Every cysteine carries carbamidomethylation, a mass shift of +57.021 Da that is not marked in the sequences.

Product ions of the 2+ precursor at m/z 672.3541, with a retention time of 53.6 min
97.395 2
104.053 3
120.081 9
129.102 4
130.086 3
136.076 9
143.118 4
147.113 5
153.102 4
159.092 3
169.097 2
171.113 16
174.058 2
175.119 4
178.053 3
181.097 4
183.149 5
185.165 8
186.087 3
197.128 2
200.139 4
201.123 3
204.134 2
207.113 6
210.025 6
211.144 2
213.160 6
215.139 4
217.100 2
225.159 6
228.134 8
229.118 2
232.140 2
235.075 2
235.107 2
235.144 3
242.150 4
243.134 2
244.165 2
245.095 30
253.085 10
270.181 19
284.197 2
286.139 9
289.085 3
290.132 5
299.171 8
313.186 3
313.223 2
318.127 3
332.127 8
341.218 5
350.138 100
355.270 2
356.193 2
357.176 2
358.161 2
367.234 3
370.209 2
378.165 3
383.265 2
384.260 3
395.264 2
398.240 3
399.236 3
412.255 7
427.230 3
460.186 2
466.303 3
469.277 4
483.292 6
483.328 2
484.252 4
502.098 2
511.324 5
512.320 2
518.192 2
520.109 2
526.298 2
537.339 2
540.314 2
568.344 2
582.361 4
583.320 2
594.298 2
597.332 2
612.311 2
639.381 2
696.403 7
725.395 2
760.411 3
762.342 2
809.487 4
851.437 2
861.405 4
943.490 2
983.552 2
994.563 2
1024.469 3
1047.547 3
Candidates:
1) VAVLGAAGGIGQPM[Oxidation]S, very high
Chemical formula: C57H98N16O19S
Precursor error: +1.6 ppm
Matched intensity: 49%
Protein: Malate dehydrogenase (PLOB_00047533, A0ABN8PVY9)
Protein positions: 29-43
Neutral mass: 1342.694 Da
Specificity: one end was not made by the enzyme
Order not shown by the fragments: V1-A2, G5-A6, G11-Q12, M14-S15
Peaks accounted for: 104.053 is imm M; 143.118 is a2; 153.102 is b2-H2O; 171.113 is b2; 186.087 is internal-AGG; 228.134 is internal-GGI; 235.075 is y2-H2O; 242.150 is internal-LGA; 253.085 is y2; 270.181 is b3; 284.197 is internal-AVL; 286.139 is y3-CH4SO; 299.171 is internal-IGQ; 313.186 is internal-LGAA; 332.127 is y3-H2O; 341.218 is internal-AVLG; 350.138 is y3; 355.270 is a4; 356.193 is internal-GIGQ; 383.265 is b4; 460.186 is y4-H2O; 483.328 is a6; 511.324 is b6; 518.192 is y5-NH3; 582.361 is b7; 639.381 is b8; 696.403 is b9; 762.342 is y8; 809.487 is b10; 994.563 is b12

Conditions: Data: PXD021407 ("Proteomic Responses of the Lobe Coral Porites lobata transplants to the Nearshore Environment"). The sample comes from Porites lobata. Conditions of this sample: material: coral fragment; extract: host S9 post-mitochondrial protein fraction, tryptic digest. Proteolysis: trypsin. Acquired on Q Exactive with HCD.